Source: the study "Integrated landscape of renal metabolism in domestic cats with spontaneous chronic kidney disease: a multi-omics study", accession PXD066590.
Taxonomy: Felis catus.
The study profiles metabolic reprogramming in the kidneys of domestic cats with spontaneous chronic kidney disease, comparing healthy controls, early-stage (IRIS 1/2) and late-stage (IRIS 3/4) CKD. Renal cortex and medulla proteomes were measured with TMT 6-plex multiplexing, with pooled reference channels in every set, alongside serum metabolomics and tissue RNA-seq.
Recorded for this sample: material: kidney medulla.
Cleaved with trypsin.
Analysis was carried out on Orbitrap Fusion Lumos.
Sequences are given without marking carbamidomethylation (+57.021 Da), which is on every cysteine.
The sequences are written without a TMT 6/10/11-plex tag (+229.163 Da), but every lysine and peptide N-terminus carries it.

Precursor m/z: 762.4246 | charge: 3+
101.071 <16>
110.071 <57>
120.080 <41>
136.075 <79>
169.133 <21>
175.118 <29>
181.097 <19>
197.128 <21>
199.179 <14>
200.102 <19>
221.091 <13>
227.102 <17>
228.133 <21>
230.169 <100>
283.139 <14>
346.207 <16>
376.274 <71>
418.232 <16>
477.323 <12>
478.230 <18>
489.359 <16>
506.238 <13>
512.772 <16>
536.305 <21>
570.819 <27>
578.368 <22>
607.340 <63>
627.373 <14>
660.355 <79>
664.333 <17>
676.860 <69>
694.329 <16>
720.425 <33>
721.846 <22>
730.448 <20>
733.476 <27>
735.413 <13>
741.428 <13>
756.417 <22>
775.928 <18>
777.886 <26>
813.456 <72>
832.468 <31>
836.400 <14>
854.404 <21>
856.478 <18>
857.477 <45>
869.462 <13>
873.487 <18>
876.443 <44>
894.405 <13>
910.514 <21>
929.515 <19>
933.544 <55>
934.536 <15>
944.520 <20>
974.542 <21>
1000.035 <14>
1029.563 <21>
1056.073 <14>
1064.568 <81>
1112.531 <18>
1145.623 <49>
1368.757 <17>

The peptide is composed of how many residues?
Length: 19 residues.

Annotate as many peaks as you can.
{"y_1": 175.118, "y_7": 735.413, "y_9": 933.544, "y_11": 1145.623, "y_15++": 813.456, "y_18++": 1000.035, "b_2": 418.232, "b_4": 660.355, "b_6": 856.478, "b_8++": 570.819, "b_10++": 676.860, "b_12++": 775.928, "b_13++": 832.468, "b_15++": 910.514, "b_17++": 974.542, "b_18++": 1056.073, "y_5-NH3": 506.238, "y_16-NH3++": 869.462, "b_14-NH3++": 873.487, "precursor-H2O+++": 756.417, "VGA internal": 228.133, "imm. Q": 101.071, "imm. Y": 136.075, "whole tag": 230.169}

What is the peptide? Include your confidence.
GMLEPVQRPDVVLVGAGYR - 0.99

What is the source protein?
Heparan sulfate proteoglycan 2 (HSPG2, A0ABI8AJX6), residues 642 to 660.

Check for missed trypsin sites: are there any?
None.